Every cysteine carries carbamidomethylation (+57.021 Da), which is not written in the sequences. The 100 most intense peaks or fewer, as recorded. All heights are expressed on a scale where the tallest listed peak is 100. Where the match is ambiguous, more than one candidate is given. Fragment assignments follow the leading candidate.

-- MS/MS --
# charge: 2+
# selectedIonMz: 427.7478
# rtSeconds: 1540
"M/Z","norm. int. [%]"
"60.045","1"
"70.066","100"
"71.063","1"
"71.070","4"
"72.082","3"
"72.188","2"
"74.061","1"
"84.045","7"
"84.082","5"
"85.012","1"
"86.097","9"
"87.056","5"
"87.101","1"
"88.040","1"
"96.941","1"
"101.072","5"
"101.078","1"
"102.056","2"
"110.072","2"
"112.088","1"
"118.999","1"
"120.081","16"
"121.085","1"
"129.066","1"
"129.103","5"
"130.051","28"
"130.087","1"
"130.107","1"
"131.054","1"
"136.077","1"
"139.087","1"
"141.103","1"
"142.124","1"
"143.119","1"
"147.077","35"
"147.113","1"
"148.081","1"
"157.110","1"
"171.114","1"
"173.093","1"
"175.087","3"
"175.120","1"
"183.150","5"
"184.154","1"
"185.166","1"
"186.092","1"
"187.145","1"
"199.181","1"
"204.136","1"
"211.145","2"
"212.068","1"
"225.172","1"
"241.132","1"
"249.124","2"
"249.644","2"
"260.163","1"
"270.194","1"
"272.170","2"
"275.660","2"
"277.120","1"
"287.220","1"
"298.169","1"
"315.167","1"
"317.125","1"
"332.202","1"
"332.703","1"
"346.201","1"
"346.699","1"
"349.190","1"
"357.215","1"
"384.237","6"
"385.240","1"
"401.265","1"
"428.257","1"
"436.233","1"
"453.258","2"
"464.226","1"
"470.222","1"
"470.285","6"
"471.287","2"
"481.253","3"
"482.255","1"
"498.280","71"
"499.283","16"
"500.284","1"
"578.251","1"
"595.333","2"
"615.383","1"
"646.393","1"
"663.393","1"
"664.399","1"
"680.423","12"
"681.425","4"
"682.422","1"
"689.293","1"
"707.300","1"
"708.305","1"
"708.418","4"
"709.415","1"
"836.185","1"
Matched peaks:
147.077 y1
260.163 y2
357.215 y3
270.194 b2
384.237 b3
498.280 b4
249.644 b4(2+)
595.333 b5
298.169 b5(2+)
708.418 b6
129.066 y1-H2O
130.051 y1-NH3
481.253 b4-NH3
241.132 b4-NH3(2+)
346.201 b6-NH3(2+)
470.285 a4
680.423 a6
183.150 int. PL-CO
211.145 int. PL
70.066 imm P
84.045 imm Q-NH3
86.097 imm L/I
87.056 imm N
101.072 imm Q
112.088 imm R-NH3
71.070 imm P isotope
87.101 imm L/I isotope
131.054 y1-NH3 isotope
148.081 y1 isotope
184.154 int. PL-CO isotope
385.240 b3 isotope
471.287 a4 isotope
482.255 b4-NH3 isotope
499.283 b4 isotope
500.284 b4 2nd isotope
681.425 a6 isotope
682.422 a6 2nd isotope
709.415 b6 isotope
Assignment: RINNPLQ - 0.95
Elemental formula: C36H63N13O11
Monoisotopic mass: 853.4770 Da
Intensity explained: 82%
Backbone bonds with an ion: 5 of 6
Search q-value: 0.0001
Source protein: Exported protein (KsCSTR_21230, Q1Q303)
Location: 236-242
Species: Kuenenia stuttgartiensis
Neutral mass: 853.481 Da
Residues whose order the peaks leave open: R1-I2

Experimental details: Organisms in this study: Candidatus Kuenenia stuttgartensis and Candidatus Brocadia sapporoensis. Experimental condition: material: enrichment culture biomass. The enzyme used for digestion was trypsin. Spectra were acquired by HCD fragmentation; the instrument was Q Exactive.